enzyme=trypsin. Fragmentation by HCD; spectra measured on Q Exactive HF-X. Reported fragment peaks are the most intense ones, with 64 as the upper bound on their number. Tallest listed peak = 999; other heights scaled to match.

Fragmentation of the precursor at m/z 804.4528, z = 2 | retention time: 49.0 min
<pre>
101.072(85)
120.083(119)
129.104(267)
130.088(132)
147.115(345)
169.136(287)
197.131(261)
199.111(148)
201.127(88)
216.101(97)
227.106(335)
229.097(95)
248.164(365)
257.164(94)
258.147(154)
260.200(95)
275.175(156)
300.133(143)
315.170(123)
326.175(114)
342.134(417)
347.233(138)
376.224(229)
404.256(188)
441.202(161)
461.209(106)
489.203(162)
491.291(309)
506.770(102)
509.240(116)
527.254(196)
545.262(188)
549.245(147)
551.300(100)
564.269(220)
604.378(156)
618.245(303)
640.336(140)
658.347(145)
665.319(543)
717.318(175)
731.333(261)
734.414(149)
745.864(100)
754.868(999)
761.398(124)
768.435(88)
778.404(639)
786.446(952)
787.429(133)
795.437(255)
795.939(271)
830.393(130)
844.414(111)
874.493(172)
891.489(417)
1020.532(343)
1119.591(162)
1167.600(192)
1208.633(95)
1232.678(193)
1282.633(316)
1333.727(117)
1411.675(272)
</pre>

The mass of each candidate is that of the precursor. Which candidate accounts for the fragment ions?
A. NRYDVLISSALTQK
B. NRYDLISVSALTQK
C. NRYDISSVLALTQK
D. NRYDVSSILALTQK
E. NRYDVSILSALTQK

A - NRYDVLISSALTQK.

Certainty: 99%
Assigned peaks: 101.072 = Imm-Q, 129.104 = y1-H2O, 130.088 = y1-NH3, 147.115 = y1, 257.164 = y2-H2O, 258.147 = y2-NH3, 275.175 = y2, 376.224 = y3, 549.245 = b4, 551.300 = b10-H2O 2+, 734.414 = y7, 761.398 = b6, 795.939 = parent-NH3 2+, 874.493 = b7, 1119.591 = b10, 1232.678 = b11, 1333.727 = b12
Looks chimeric with: VPEDFEIITSNDTK, charge 2, m/z 804.41; its peaks: 197.131 = b2, 248.164 = y2, 326.175 = b3, 441.202 = b4, 564.269 = y5, 665.319 = y6, 717.318 = b6, 778.404 = y7, 891.489 = y8, 1020.532 = y9, 1167.600 = y10, 1282.633 = y11, 1411.675 = y12